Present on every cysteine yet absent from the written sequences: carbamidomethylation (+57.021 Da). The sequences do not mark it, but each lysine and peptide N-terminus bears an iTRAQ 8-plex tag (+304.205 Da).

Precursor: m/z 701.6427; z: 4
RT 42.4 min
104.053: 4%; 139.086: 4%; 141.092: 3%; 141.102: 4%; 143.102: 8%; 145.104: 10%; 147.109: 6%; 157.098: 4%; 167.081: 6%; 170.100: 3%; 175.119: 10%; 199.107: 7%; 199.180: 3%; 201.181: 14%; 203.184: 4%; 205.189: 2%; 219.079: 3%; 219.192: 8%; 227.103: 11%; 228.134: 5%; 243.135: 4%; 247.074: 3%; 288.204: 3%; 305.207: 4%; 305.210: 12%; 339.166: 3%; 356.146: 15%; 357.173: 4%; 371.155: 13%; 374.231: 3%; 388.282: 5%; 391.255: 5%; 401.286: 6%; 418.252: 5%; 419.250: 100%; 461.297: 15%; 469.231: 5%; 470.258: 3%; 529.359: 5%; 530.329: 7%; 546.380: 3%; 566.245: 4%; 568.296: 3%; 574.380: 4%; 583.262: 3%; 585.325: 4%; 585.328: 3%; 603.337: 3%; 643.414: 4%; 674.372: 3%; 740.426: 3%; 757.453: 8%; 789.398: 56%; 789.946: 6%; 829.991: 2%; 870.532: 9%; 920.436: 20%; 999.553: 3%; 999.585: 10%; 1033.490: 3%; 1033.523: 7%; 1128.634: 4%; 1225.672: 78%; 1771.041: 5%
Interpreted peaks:
175.119,y1
288.204,y2
401.286,y3
530.329,y4
643.414,y5
757.453,y6
870.532,y7
999.585,y8
1128.634,y9
1225.672,y10
1771.041,y12
419.250,b1
603.337,b3
674.372,b4
789.398,b5
920.436,b6
1033.523,b7
789.946,b9^2+
740.426,y6-NH3
585.328,b3-H2O
391.255,a1
199.107,int. PE-CO
219.079,int. DM-CO
227.103,int. PE
228.134,int. LN
247.074,int. DM
339.166,int. ELN-H2O
356.146,int. PEE
357.173,int. ELN
371.155,int. PSAD
470.258,int. ELNL
104.053,immonium M
305.210,tag ion
What it could be:
1) NPSADMLLKPEELNLELIR: 99%
Modifications: only the fixed ones
Calculated monoisotopic mass: 2802.5775 Da
Precursor error: -12.7 ppm
Backbone bonds with an ion: 16 of 18
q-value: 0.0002
Neutral mass: 2802.542 Da

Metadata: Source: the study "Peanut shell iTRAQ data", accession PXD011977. Sample origin: Arachis hypogaea. Recorded for this sample: run type: fraction series; material: shell; extract: high-pH reversed-phase peptide fraction; itraq channels: mixed treatment conditions. The protein sample was treated with trypsin for digestion. For these measurements the instrument was TripleTOF 5600.